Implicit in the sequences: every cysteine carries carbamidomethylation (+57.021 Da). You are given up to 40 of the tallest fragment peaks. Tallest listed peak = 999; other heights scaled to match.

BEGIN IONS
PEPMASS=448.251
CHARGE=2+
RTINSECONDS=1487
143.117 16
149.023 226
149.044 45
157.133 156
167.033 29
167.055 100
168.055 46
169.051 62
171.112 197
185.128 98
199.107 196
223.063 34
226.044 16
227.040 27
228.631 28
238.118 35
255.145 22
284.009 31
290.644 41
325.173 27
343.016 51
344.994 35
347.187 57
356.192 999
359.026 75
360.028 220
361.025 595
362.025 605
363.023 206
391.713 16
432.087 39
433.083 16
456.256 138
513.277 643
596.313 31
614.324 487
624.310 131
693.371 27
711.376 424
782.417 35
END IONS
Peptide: PSPTGLAPR
Confidence in the match: uncertain
Neutral mass: 894.487 Da
Peak identities: 255.145 y2-NH3

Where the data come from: Source species: Homo sapiens. Fragmentation was carried out by HCD.